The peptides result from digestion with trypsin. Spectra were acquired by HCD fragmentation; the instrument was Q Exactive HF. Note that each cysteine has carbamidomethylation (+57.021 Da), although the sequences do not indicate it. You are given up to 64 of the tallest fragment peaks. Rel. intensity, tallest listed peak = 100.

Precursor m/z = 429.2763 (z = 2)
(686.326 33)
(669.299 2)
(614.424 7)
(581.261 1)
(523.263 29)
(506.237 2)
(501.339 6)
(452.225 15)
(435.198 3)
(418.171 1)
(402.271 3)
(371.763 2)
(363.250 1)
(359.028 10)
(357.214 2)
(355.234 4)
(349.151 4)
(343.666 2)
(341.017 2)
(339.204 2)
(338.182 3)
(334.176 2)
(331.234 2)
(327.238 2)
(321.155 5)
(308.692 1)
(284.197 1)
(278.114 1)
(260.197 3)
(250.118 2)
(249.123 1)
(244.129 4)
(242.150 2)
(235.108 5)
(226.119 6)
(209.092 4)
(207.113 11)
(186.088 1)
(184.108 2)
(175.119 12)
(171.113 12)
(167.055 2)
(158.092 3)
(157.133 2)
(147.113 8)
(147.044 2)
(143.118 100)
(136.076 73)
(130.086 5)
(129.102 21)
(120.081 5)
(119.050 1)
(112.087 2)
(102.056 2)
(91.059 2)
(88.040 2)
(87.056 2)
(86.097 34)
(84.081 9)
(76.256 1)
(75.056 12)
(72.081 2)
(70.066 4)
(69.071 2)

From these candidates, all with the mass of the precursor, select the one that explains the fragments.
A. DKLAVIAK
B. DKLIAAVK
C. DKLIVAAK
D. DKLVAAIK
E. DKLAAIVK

D
In terms of matched b and y ions, the counts are 7 for A, 6 for B, 6 for C, 9 for D and 6 for E.

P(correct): 99%
Marked peaks: 147.113 = y1, 260.197 = y2, 331.234 = y3, 402.271 = y4, 501.339 = y5, 614.424 = y6, 371.763 = y7(2+), 244.129 = b2, 357.214 = b3, 129.102 = y1-H2O, 130.086 = y1-NH3, 363.250 = y7-NH3(2+), 226.119 = b2-H2O, 339.204 = b3-H2O, 88.040 = a1, 72.081 = immonium V, 84.081 = immonium K-NH3, 86.097 = immonium L/I
Further peaks fit a co-eluting peptide: GIYANYR (2+, m/z 428.72): 171.113 = b2, 175.119 = y1, 334.176 = b3, 338.182 = y2, 452.225 = y3, 523.263 = y4, 686.326 = y5